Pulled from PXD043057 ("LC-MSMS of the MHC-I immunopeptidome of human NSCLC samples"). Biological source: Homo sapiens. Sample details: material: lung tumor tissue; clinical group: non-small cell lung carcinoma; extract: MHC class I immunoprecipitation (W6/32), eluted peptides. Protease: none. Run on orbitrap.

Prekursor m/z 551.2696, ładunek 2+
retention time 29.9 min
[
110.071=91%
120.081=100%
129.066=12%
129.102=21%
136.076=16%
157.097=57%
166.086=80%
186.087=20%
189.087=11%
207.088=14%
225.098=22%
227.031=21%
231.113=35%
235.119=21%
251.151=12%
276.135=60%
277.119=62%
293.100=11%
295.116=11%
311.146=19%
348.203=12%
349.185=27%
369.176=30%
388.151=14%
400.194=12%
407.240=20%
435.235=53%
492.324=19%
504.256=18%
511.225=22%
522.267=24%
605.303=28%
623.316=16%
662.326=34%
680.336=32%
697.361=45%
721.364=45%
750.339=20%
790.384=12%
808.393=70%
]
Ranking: {"SPIHSTGQQF": 0.99}
Modified residues: none; Elemental formula: C48H72N14O16; Calculated monoisotopic mass: 1100.5251 Da; Error: -0.4 ppm; Explained intensity: 68%; Backbone bonds with an ion: 6 of 9; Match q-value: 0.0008; Order not fixed by the main ion series: S1-H4
Annotated peaks: imm H at 110.071, imm F at 120.081, a2+ at 157.097, y1+ at 166.086, internal GQ at 186.087, internal ST at 189.087, internal HS-H2O at 207.088, internal HS at 225.098, internal IH at 251.151, y2-H2O+ at 276.135, y2-NH3+ at 277.119, internal PIH at 348.203, a4+ at 407.240, b4+ at 435.235, b5-H2O+ at 504.256, b5+ at 522.267, b6-H2O+ at 605.303, b6+ at 623.316, b7-H2O+ at 662.326, b7+ at 680.336, b8-H2O+ at 790.384, b8+ at 808.393